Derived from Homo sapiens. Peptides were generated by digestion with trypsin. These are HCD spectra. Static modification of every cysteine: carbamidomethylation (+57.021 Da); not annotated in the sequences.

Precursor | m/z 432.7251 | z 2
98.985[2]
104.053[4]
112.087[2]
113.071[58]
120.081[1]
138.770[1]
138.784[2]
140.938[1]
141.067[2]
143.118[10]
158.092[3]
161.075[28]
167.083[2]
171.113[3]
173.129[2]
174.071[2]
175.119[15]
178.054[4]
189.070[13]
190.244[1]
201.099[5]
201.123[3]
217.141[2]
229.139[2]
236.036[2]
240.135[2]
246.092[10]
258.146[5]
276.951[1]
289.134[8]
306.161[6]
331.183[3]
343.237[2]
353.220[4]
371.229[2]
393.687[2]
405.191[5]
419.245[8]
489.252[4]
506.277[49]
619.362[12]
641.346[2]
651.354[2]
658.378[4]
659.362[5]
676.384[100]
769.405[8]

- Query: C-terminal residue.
  Arginine [R].

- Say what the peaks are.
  {"104.053": "immonium M", "112.087": "immonium R-NH3", "143.118": "internal GL-CO", "158.092": "y1-NH3", "161.075": "a2", "171.113": "internal GL", "173.129": "internal LS-CO", "175.119": "y1", "189.070": "b2", "201.123": "internal LS", "240.135": "internal GLS-H2O", "246.092": "b3", "258.146": "internal GLS", "289.134": "y2-NH3", "306.161": "y2", "371.229": "internal GLSL", "419.245": "y3", "489.252": "y4-NH3", "506.277": "y4", "619.362": "y5", "658.378": "y6-H2O", "659.362": "y6-NH3", "676.384": "y6"}

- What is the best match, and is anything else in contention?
  GMGLSLMR (confident)